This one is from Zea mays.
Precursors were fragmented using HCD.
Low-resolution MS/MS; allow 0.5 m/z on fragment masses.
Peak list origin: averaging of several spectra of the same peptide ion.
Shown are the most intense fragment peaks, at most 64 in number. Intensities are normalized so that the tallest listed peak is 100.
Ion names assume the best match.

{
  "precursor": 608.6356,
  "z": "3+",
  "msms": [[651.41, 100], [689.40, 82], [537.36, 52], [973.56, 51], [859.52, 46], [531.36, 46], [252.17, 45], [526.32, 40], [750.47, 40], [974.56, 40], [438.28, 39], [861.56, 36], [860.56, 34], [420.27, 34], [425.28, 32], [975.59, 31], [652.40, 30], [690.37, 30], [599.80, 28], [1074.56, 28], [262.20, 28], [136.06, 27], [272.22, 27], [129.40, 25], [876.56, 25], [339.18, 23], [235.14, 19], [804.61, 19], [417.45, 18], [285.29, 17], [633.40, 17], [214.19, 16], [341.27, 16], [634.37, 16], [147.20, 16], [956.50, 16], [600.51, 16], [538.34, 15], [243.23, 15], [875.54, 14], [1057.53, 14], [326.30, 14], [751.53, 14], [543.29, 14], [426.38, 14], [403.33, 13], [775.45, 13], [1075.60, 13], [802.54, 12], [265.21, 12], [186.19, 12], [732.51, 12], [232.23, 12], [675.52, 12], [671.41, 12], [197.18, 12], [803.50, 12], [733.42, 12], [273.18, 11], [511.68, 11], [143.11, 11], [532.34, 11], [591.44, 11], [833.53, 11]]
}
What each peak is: y1 +K 147.20 | y2 +D 262.20 | y3 +Y 425.28 | y4 +T 526.32 | y5 +Y 689.40 | y6 +I 802.54 | y7 +G 859.52 | y8 +N 973.56 | y9 +T 1074.56 | b2 +NH 252.17 | b3 +S 339.18 | b4 +V 438.28 | b5 +V 537.36 | b6 +N 651.41 | b6++ 326.30 | b7 +V 750.47 | y5-H2O 671.41 | y8-NH3 956.50 | y9-NH3 1057.53 | b2-NH3 235.14 | b4-H2O 420.27 | b6-H2O 633.40 | b7-H2O 732.51 | b8-H2O 833.53 | b8-H2O++ 417.45 | imm. Y 136.06 | b5 M+1 538.34 | b6 M+1 652.40 | y5 M+1 690.37 | b7 M+1 751.53 | y8 M+1 974.56 | y9 M+1 1075.60
Peptide candidates:
1. NHSVVNVTNGIYTYDK | 0.99
Modifications: none | Chemical formula: C80H122N22O27 | Matched intensity: 63% | Cleavages seen: 14 of 15